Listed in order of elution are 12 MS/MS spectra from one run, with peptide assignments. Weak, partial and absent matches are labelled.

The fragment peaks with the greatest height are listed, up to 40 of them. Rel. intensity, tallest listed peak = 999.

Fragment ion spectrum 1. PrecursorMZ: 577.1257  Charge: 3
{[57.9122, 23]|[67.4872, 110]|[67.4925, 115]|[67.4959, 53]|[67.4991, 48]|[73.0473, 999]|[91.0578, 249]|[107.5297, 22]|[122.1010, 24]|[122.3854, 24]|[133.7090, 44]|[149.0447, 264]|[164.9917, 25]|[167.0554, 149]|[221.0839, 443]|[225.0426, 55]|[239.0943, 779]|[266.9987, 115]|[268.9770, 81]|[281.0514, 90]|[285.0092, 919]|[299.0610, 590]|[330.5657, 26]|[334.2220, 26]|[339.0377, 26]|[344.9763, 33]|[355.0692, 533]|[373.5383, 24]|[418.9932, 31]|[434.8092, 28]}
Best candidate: unidentified

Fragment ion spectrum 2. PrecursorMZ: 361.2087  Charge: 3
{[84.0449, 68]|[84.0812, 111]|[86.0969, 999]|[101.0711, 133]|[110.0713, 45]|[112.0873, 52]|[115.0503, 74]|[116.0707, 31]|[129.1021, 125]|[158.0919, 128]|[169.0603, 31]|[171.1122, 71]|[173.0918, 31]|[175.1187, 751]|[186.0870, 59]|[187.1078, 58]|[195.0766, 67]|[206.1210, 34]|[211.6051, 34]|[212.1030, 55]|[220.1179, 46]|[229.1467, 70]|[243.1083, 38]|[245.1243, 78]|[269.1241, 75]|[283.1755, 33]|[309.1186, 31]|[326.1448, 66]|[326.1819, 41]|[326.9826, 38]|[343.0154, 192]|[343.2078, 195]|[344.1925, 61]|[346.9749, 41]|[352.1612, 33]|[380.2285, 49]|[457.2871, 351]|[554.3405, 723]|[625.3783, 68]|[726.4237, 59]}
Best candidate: no reliable match

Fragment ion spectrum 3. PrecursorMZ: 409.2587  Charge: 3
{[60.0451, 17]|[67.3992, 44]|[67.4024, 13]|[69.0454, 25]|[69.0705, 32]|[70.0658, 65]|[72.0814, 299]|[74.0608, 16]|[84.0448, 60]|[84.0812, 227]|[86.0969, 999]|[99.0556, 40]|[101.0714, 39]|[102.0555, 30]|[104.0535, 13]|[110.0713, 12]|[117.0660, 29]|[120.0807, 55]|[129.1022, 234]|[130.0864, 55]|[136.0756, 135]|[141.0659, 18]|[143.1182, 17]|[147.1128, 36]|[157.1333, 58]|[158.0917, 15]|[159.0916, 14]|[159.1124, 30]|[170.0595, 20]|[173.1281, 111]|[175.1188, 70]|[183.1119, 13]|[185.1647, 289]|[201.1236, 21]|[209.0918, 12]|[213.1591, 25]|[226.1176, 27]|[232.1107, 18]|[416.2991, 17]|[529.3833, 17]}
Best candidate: unknown

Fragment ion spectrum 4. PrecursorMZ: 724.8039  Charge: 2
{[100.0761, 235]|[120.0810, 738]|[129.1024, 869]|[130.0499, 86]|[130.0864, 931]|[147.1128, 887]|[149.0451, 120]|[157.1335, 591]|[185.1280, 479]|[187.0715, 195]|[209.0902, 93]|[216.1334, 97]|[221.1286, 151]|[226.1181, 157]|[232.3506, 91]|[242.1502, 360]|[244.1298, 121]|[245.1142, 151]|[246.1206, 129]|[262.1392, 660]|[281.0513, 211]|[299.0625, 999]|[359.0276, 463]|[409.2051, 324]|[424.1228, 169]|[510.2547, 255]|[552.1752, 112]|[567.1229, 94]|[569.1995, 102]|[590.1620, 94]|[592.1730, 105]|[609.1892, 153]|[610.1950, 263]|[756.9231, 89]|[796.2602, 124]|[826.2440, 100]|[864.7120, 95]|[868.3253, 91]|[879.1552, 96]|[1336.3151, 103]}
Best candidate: no confident match

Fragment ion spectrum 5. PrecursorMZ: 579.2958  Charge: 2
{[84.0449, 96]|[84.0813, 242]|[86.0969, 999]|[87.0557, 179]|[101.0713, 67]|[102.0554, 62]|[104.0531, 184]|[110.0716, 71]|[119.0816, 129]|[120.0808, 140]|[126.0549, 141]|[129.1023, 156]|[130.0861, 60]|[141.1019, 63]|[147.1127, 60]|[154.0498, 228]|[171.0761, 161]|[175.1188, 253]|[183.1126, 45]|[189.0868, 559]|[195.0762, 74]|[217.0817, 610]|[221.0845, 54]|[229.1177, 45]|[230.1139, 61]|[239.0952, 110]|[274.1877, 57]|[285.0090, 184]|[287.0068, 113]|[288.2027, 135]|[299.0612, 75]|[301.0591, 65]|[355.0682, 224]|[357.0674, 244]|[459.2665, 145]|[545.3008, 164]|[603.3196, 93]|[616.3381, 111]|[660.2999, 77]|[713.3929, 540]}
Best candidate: SEIDPAQEIR
Posterior probability: 85%
Other candidates: something else (15%)
Assigned peaks: 175.12 y1 | 288.20 y2 | 545.30 y4 | 616.34 y5 | 713.39 y6 | 217.08 b2 | 189.09 a2 | 229.12 internal ID | 84.04 imm E-18 | 86.10 imm L/I | 101.07 imm Q | 102.06 imm E

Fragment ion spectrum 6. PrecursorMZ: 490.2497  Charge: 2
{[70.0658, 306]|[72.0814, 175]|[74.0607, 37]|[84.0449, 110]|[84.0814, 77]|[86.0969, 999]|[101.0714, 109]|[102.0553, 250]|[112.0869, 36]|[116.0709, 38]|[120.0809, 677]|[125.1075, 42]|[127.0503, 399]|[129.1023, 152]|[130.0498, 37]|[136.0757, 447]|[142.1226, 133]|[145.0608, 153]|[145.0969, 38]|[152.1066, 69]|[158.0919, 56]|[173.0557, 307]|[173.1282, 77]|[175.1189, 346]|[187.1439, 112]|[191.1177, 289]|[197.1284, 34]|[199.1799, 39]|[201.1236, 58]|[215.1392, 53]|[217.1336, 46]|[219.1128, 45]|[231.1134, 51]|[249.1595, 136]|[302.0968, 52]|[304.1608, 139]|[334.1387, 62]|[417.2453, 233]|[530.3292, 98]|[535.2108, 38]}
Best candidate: none found

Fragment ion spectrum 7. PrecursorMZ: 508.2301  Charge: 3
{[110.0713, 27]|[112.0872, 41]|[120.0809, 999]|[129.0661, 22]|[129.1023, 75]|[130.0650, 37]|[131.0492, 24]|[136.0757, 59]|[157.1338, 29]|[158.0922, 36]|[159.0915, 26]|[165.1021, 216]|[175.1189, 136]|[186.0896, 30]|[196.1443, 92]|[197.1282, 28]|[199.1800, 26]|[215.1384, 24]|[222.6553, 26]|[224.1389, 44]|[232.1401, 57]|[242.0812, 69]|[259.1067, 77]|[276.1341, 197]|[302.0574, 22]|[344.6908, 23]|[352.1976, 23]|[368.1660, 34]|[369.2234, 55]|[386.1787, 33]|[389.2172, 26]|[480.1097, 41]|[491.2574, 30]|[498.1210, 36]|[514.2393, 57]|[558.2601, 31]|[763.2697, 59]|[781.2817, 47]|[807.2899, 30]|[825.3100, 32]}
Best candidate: no reliable match

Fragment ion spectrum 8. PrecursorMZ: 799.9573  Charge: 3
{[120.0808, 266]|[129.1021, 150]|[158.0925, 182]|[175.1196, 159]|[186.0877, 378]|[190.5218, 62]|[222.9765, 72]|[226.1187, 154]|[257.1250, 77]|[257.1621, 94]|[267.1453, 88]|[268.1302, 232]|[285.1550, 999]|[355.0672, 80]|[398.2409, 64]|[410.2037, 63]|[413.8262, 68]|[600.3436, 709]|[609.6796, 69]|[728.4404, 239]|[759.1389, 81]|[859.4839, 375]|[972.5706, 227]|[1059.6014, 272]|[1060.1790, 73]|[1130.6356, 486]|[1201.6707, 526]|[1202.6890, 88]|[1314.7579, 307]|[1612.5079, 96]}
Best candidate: no confident match
Some peaks fit a peptide that may have been co-isolated: NAVIAASLMKPSQLR (2+, m/z 799.96): 175.12 y1 | 186.09 b2 | 285.16 b3 | 398.24 b4 | 600.34 y5 | 728.44 y6 | 859.48 y7 | 972.57 y8 | 1059.60 y9 | 1130.64 y10 | 1201.67 y11 | 1314.76 y12

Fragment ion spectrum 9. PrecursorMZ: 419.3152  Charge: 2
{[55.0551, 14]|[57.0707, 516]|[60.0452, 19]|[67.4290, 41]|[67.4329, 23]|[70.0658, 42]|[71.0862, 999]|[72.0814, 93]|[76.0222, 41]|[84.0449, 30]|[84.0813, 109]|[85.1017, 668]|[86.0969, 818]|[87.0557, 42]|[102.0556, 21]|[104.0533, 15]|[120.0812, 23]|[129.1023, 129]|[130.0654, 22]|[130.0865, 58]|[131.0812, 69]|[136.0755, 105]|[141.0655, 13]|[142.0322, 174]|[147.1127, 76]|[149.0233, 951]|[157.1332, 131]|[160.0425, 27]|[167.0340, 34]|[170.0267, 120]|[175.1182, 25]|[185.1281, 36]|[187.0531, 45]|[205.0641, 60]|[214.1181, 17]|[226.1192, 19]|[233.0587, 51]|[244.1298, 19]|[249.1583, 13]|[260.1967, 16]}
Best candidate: no peptide assigned

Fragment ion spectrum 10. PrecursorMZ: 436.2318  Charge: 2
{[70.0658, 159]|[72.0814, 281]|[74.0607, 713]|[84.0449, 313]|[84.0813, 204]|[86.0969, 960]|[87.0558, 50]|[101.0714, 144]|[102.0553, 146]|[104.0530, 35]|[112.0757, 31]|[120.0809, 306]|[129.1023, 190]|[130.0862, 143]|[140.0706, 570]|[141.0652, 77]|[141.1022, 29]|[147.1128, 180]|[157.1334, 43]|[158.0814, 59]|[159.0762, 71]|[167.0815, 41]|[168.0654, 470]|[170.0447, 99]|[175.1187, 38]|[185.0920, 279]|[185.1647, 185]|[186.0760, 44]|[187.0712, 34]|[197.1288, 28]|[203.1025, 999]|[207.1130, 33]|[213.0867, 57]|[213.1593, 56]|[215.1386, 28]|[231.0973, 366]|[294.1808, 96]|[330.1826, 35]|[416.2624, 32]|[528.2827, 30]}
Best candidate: TELSFFK
Posterior probability: 50%
Other candidates: something else (50%)
Assigned peaks: 147.11 y1 | 294.18 y2 | 528.28 y4 | 231.10 b2 | 129.10 y1-18 | 130.09 y1-17 | 213.09 b2-18 | 74.06 a1 | 203.10 a2 | 84.04 imm E-18 | 84.08 imm K-17 | 86.10 imm L/I | 102.06 imm E | 120.08 imm F

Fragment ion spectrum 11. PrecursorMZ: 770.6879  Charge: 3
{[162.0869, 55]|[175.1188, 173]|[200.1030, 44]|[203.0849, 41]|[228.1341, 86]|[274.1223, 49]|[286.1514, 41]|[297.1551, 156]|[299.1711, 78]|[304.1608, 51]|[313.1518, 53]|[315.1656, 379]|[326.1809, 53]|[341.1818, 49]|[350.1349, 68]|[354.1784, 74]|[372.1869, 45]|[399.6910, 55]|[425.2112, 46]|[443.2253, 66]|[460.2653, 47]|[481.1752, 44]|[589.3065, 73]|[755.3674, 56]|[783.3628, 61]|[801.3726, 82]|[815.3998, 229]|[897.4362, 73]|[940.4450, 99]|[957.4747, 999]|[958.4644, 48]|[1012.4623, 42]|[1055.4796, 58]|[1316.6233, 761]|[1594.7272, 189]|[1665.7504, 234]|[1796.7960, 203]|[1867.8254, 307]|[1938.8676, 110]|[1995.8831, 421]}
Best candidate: no peptide assigned

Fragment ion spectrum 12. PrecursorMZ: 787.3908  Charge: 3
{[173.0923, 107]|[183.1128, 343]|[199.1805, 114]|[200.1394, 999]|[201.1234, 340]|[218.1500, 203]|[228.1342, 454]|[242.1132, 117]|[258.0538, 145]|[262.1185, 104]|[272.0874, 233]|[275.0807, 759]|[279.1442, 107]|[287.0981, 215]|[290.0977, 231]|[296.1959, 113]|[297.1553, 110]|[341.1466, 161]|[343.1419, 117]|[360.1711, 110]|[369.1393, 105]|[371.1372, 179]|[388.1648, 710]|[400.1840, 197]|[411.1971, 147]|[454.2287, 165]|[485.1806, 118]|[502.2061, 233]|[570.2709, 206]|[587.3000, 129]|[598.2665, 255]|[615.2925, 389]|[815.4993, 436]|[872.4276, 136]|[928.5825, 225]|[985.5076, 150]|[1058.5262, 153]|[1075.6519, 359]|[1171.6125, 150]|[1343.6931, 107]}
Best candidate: SEQREDLTTELASTDIPAVER
Posterior probability: 40%
Other candidates: something else (60%)
Assigned peaks: 1171.61 y11
Likely co-fragmented peptide: IGNDVFIGANSLILK (2+, m/z 787.45): 400.18 b4 | 815.50 y8 | 928.58 y9 | 1075.65 y10

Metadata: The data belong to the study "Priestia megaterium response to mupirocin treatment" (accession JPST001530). The specimen is from Priestia megaterium NBRC 15308 = ATCC 14581. Proteolysis: trypsin. The mass spectrometer was Q Exactive.